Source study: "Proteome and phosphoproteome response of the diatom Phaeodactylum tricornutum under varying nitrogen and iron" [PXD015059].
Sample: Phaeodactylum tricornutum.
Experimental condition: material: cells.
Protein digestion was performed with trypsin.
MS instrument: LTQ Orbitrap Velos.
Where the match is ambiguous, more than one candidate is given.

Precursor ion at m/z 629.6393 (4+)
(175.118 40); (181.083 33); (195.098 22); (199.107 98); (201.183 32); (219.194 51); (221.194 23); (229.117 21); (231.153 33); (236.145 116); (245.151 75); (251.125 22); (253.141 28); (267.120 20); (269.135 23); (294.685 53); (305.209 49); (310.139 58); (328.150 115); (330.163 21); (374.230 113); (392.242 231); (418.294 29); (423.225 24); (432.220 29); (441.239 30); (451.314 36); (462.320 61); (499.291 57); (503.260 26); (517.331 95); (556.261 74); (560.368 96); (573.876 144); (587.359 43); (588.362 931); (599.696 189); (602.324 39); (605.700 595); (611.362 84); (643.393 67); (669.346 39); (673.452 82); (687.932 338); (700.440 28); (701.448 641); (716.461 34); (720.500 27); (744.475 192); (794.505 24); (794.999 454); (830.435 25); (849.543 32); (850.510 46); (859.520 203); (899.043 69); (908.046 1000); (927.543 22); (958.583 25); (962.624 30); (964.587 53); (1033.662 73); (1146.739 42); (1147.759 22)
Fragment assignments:
| m/z | ion |
|---|---|
| 175.118 | y1 |
| 229.117 | internal LD |
| 305.209 | intact tag |
| 310.139 | internal PET-H2O |
| 328.150 | internal PET |
| 330.163 | internal TLD |
| 392.242 | b1 |
| 517.331 | y6++ |
| 556.261 | internal PETLD |
| 560.368 | a3 |
| 573.876 | y7++ |
| 588.362 | b3 |
| 605.700 | y13+++ |
| 643.393 | y14+++ |
| 669.346 | internal PETLDL |
| 673.452 | a4 |
| 687.932 | y9++ |
| 701.448 | b4 |
| 720.500 | y3 |
| 744.475 | y10++ |
| 794.999 | y11++ |
| 849.543 | y4 |
| 850.510 | y12-H2O++ |
| 859.520 | y12++ |
| 899.043 | y13-H2O++ |
| 908.046 | y13++ |
| 927.543 | b6 |
| 962.624 | y5 |
| 964.587 | y14++ |
| 1033.662 | y6 |
| 1146.739 | y7 |
Interpretation: (+304.21)-SPVLPETLDLLALELK(+304.21)R [0.99]
Modified residues: an iTRAQ 8-plex tag on the N-terminus and an iTRAQ 8-plex tag on K16; Calculated mass: 2514.5246 Da; Mass error: +1.4 ppm; Matched intensity: 79%; Backbone bonds with an ion: 13 of 16; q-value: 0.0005; Source protein: Uncharacterized protein (PTTT1_LOCUS54474, A0A8J9SI47); Position in protein: 373-389; Precursor neutral mass: 2514.528 Da; Order taken from the database: P2-V3, D9-L10, L15-K16